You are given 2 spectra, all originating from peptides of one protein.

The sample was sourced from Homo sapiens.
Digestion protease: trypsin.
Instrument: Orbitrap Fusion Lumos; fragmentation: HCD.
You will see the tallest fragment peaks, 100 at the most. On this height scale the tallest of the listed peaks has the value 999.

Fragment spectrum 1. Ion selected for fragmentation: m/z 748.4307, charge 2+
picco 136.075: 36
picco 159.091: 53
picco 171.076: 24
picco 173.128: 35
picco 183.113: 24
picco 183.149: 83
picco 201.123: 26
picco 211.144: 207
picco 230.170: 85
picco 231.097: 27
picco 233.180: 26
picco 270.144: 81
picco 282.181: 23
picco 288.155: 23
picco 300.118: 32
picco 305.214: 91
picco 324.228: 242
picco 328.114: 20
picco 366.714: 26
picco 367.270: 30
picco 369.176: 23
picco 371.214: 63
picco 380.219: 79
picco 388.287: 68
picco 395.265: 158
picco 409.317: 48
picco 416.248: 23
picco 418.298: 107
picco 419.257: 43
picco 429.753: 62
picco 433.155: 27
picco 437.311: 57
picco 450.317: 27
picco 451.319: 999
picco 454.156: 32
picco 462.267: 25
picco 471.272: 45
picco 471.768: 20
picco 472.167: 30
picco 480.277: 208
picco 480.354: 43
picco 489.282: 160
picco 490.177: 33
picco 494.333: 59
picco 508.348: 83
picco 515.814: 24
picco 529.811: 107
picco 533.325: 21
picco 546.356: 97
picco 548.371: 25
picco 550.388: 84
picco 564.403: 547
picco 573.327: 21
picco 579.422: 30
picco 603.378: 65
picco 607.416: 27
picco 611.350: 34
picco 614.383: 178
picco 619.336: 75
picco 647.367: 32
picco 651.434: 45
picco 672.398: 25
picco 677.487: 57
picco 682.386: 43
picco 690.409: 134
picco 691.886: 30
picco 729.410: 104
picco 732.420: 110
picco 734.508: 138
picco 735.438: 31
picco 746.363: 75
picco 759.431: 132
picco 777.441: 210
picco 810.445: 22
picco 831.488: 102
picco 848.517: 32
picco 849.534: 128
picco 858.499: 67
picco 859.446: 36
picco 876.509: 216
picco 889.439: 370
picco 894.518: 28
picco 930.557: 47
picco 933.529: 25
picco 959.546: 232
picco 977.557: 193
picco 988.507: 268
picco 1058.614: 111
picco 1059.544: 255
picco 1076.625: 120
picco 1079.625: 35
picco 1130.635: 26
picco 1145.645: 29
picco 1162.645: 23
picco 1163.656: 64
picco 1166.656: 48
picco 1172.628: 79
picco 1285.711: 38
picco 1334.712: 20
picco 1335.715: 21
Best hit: LPLLAVC[Carbamidomethyl]DYK[TMTpro]
Confidence in the match: near certain
What each peak is: y1 at 451.319 | y2 at 614.383 | y3 at 729.410 | y4 at 889.439 | y5 at 988.507 | y6 at 1059.544 | y7 at 1172.628 | y8 at 1285.711 | y9^2 at 691.886 | b2 at 211.144 | b3 at 324.228 | b4 at 437.311 | b5 at 508.348 | b6 at 607.416 | a2 at 183.149 | a4 at 409.317 | a5 at 480.354 | a6 at 579.422 | internal PLLA at 395.265 | internal PLLAV at 494.333 | imm Y at 136.075 | cleaved tag at 305.214

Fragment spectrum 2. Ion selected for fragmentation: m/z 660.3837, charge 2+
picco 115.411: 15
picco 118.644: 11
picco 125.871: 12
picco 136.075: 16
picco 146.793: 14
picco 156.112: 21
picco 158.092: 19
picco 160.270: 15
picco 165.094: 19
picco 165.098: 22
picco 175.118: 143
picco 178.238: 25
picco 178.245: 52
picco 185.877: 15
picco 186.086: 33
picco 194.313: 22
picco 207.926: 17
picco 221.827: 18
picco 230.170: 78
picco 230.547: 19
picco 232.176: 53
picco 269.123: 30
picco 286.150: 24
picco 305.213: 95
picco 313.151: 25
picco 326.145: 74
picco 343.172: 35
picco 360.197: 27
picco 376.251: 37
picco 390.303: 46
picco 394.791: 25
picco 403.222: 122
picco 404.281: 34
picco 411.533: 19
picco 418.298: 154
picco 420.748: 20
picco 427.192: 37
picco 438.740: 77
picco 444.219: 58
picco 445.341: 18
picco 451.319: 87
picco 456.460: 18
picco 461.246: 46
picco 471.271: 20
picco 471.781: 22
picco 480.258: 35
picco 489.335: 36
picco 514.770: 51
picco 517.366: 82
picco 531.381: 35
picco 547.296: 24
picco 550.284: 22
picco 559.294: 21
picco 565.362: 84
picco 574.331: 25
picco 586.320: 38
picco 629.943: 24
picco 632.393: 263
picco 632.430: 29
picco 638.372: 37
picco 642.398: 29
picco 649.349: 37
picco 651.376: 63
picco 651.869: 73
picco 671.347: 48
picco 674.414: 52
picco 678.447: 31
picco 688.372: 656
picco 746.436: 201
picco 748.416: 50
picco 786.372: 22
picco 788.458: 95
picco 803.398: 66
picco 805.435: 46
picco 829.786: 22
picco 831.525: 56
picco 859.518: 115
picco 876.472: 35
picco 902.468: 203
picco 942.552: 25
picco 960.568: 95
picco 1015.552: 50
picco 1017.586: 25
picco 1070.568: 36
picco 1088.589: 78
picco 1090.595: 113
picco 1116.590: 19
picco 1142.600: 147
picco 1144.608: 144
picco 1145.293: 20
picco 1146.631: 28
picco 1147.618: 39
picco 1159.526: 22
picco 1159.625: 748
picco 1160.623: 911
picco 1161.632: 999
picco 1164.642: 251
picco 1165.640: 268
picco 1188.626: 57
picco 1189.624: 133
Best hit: [TMTpro]-LVDNITGQR
Confidence in the match: near certain
What each peak is: y1 at 175.118 | y3 at 360.197 | y4 at 461.246 | y5 at 574.331 | y6 at 688.372 | y7 at 803.398 | y8 at 902.468 | b1 at 418.298 | b2 at 517.366 | b3 at 632.393 | b4 at 746.436 | b5 at 859.518 | b6 at 960.568 | b7 at 1017.586 | y1-NH3 at 158.092 | y2-NH3 at 286.150 | y3-NH3 at 343.172 | y4-NH3 at 444.219 | y6-NH3 at 671.347 | y7-NH3 at 786.372 | b6-H2O at 942.552 | a1 at 390.303 | a5 at 831.525 | prec-H2O^2 at 651.376 | prec-NH3^2 at 651.869 | cleaved tag at 305.213

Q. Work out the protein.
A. Plectin (PLEC, Q15149).